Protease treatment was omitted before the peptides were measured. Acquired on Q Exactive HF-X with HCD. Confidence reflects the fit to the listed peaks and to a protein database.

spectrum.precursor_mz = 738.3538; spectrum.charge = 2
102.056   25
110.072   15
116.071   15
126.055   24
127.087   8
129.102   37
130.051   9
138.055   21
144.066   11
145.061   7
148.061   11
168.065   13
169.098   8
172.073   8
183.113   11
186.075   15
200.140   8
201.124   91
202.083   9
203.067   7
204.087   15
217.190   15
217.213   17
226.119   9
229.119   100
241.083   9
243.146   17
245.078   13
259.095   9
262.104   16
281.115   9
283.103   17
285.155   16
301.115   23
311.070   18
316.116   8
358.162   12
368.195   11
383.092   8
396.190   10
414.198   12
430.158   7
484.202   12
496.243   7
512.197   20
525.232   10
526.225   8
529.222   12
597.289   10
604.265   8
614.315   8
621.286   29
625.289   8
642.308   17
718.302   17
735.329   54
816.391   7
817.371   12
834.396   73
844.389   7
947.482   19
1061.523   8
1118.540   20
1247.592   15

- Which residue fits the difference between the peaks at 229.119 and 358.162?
  Spacing 129.043 -> glutamate (E), residue mass 129.043.

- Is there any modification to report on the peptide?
  No reportable modification.

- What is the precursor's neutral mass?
  A neutral mass of 1474.693 Da follows from (m/z − 1.00728) × 2.

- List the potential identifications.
  VEEGNIVNKGSSNE
ID confidence: 99%

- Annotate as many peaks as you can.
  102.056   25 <imm. E>
110.072   15 <unassigned>
116.071   15 <unassigned>
126.055   24 <unassigned>
127.087   8 <unassigned>
129.102   37 <unassigned>
130.051   9 <y1-H2O>
138.055   21 <unassigned>
144.066   11 <unassigned>
145.061   7 <internal-GS>
148.061   11 <y1>
168.065   13 <unassigned>
169.098   8 <unassigned>
172.073   8 <internal-GN>
183.113   11 <unassigned>
186.075   15 <unassigned>
200.140   8 <unassigned>
201.124   91 <a2>
202.083   9 <internal-SN>
203.067   7 <unassigned>
204.087   15 <unassigned>
217.190   15 <unassigned>
217.213   17 <unassigned>
226.119   9 <unassigned>
229.119   100 <b2>
241.083   9 <internal-EE-H2O>
243.146   17 <internal-NK>
245.078   13 <y2-NH3>
259.095   9 <internal-EE>
262.104   16 <y2>
281.115   9 <unassigned>
283.103   17 <internal-EGN-H2O>
285.155   16 <internal-GNI>
301.115   23 <internal-EGN>
311.070   18 <unassigned>
316.116   8 <internal-EEG>
358.162   12 <b3>
368.195   11 <unassigned>
383.092   8 <unassigned>
396.190   10 <unassigned>
414.198   12 <internal-EGNI>
430.158   7 <internal-EEGN>
484.202   12 <unassigned>
496.243   7 <unassigned>
512.197   20 <b5-NH3>
525.232   10 <unassigned>
526.225   8 <unassigned>
529.222   12 <b5>
597.289   10 <unassigned>
604.265   8 <unassigned>
614.315   8 <a6>
621.286   29 <y6>
625.289   8 <b6-NH3>
642.308   17 <b6>
718.302   17 <y7-NH3>
735.329   54 <y7>
816.391   7 <y8-H2O>
817.371   12 <y8-NH3>
834.396   73 <y8>
844.389   7 <unassigned>
947.482   19 <y9>
1061.523   8 <y10>
1118.540   20 <y11>
1247.592   15 <y12>

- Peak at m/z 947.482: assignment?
  The ion y9 gives the peak at m/z 947.482; it corresponds to the last 9 residues (IVNKGSSNE), charge 1+.

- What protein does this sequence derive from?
  Uncharacterized protein (HERILL_LOCUS135, A0A7R8YNW2), residues 52 to 65.

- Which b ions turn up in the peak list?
  b2, b3, b5 and b6.